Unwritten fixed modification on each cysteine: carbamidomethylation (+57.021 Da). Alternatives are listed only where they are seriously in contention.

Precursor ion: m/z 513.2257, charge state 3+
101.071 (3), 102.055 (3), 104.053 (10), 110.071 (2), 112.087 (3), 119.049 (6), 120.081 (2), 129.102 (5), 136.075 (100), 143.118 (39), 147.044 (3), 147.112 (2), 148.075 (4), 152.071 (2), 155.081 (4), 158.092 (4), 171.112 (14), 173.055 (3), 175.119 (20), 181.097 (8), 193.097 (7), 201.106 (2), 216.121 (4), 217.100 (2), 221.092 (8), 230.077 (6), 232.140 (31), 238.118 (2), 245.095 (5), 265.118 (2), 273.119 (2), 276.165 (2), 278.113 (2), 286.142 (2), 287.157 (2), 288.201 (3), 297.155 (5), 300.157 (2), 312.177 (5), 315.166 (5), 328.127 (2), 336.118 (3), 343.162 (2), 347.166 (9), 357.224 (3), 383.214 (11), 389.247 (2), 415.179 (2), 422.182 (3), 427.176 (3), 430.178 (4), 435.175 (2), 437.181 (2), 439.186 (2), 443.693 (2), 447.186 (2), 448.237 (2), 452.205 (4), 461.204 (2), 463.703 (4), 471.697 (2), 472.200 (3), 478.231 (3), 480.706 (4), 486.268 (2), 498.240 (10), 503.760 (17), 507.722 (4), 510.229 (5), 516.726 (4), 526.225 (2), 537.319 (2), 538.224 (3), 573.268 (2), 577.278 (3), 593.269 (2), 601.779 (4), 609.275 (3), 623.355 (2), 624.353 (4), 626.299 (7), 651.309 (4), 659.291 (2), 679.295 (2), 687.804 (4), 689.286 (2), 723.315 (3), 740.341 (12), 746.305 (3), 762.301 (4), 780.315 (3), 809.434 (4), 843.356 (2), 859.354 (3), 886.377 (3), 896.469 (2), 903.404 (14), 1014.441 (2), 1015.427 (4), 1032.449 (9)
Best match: YGDGLEYNQDAHR
P(correct): 99%
Elemental formula: C65H92N20O24; Theoretical neutral mass: 1536.6593 Da; Matched intensity: 59%; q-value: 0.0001; From protein: Alpha-amylase (AXG93_3911s1400, A0A176W325); Organism: Marchantia polymorpha; Measured neutral mass: 1536.655 Da
Annotated peaks: y1 at 175.119; y2 at 312.177; y3 at 383.214; y4 at 498.240; y5 at 626.299; y6 at 740.341; y7 at 903.404; y7++ at 452.205; y8 at 1032.449; y8++ at 516.726; y9++ at 573.268; y10++ at 601.779; y11++ at 659.291; y12++ at 687.804; b2 at 221.092; b3 at 336.118; y1-NH3 at 158.092; y5-NH3 at 609.275; y6-NH3 at 723.315; y7-NH3 at 886.377; y7-NH3++ at 443.693; y8-H2O at 1014.441; y8-NH3 at 1015.427; y8-H2O++ at 507.722; y10-NH3++ at 593.269; y12-NH3++ at 679.295; b7-H2O at 780.315; a2 at 193.097; int GL-CO at 143.118; int GL at 171.112; int GD at 173.055; int GDG at 230.077; int YN at 278.113; int GLE at 300.157; int GDGL at 343.162; int DGLE at 415.179; immonium Q at 101.071; immonium E at 102.055; immonium H at 110.071; immonium R-NH3 at 112.087; immonium Y at 136.075

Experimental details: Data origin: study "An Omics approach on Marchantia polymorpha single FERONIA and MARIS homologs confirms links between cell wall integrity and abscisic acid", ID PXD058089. The sample was obtained from Marchantia polymorpha. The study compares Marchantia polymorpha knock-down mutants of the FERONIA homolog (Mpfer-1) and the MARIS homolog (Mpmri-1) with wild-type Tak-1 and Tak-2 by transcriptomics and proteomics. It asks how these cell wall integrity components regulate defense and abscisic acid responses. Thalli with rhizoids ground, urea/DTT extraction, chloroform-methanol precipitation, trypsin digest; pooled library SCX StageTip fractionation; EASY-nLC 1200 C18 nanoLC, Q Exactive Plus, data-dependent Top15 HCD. The sample: run type: fraction series; material: thallus with rhizoids; pooled conditions: Tak-1, Tak-2, Mpfer-1, Mpmri-1; extract: strong cation exchange fractionation; fraction: SCX fraction 7. The protease used was trypsin. For these measurements the instrument was Q Exactive Plus and fragmentation was done by HCD.